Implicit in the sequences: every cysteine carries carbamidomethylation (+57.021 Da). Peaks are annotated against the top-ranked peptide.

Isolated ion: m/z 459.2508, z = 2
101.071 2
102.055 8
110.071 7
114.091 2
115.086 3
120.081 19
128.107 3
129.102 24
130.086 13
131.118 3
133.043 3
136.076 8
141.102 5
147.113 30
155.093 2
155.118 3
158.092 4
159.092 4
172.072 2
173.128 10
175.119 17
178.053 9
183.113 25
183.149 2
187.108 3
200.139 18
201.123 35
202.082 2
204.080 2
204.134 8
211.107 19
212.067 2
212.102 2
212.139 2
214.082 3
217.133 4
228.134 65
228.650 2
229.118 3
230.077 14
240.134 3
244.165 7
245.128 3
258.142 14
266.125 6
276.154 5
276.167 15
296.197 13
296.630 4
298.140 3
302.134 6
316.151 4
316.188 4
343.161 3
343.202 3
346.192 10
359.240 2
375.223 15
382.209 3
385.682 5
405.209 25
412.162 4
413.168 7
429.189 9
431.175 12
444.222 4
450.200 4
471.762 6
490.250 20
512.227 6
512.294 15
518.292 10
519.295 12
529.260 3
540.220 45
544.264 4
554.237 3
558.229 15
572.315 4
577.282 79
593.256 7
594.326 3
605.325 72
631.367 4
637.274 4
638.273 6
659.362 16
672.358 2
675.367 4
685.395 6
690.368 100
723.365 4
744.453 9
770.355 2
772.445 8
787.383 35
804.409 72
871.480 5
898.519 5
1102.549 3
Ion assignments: 147.113 y1; 276.154 y2; 375.223 y3; 490.250 y4; 577.282 y5; 690.368 y6; 804.409 y7; 228.134 b2; 129.102 y1-H2O; 130.086 y1-NH3; 258.142 y2-H2O; 672.358 y6-H2O; 787.383 y7-NH3; 211.107 b2-NH3; 200.139 a2; 173.128 IS-CO internal; 183.113 IS-H2O internal; 201.123 IS internal; 229.118 VE internal; 298.140 ISD-H2O internal; 302.134 SDV internal; 316.151 ISD internal; 431.175 SDVE internal; 102.055 imm. E
Match: LNISDVEK
Probability: 0.99
Mods: none | Formula: C39H68N10O15 | Calculated monoisotopic mass: 916.4866 Da | Error: +0.5 ppm | Measured neutral mass: 916.487 Da | Residues the ladder does not order: none

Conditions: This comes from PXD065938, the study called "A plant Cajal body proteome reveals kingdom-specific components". The origin of the sample is Nicotiana benthamiana. Experimental condition: material: leaf nuclear fractions and isolated Cajal bodies; extract: fluorescence-activated sorted nuclei and particles, crosslink reversed; method: label-free, Orbitrap Exploris 480, top20 HCD; pooled peak list. The peptides result from digestion with trypsin. The software merged each recognised isotope cluster into one peak at charge 1.